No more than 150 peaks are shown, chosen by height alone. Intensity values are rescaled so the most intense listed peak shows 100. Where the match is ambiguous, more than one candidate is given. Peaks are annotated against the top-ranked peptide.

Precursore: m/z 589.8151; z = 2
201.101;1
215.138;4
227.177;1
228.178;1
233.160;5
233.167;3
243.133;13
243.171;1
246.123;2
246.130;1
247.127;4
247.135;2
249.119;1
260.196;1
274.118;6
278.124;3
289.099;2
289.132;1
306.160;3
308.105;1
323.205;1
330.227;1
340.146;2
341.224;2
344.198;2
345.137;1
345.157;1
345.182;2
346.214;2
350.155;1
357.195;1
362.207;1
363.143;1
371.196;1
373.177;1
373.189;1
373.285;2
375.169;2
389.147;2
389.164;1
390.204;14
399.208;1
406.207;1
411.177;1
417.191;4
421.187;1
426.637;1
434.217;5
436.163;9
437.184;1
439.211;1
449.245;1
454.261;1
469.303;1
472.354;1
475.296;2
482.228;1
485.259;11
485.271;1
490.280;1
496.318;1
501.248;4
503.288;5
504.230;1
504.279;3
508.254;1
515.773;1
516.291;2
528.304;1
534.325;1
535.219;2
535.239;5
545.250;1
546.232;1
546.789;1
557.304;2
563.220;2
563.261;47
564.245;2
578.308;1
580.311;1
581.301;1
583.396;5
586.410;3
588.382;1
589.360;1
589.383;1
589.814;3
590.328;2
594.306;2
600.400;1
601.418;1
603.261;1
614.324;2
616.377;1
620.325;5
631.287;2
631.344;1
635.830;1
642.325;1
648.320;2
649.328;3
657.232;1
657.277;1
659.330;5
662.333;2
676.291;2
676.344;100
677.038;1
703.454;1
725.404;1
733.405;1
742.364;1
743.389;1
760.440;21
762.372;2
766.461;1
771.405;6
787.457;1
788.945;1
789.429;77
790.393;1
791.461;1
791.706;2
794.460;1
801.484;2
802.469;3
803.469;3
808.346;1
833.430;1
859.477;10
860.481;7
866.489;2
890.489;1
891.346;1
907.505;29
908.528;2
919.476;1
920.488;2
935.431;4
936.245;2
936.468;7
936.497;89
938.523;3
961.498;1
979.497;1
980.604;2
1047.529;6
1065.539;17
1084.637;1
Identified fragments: 306.160 -> y2 +MR, 434.217 -> y3 +Q, 563.261 -> y4 +E, 676.344 -> y5 +L, 789.429 -> y6 +L, 936.497 -> y7 +F, 1065.539 -> y8 +E, 243.133 -> b2 +LE, 390.204 -> b3 +F, 503.288 -> b4 +L, 289.132 -> y2-NH3, 417.191 -> y3-NH3, 545.250 -> y4-H2O, 546.232 -> y4-NH3, 919.476 -> y7-NH3, 1047.529 -> y8-H2O, 485.271 -> b4-H2O, 215.138 -> a2, 362.207 -> a3, 581.301 -> parent-NH3^2, 589.814 -> parent^2, 227.177 -> internal-LL, 371.196 -> internal-LEQ, 389.147 -> internal-EQM
Proposed peptide: LEFLLEQMR [tentative, 50%] / IEFLLEQMR [tentative, 50%]
These differ only by I and L, which have the same mass.
Observed mass: 1177.616 Da

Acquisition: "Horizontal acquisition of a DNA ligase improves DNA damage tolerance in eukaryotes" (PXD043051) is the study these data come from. Organism: Adineta vaga. Experimental condition: material: whole animal soluble protein extract. The protein sample was treated with trypsin for digestion. The mass spectrometer used for acquisition was timsTOF Pro.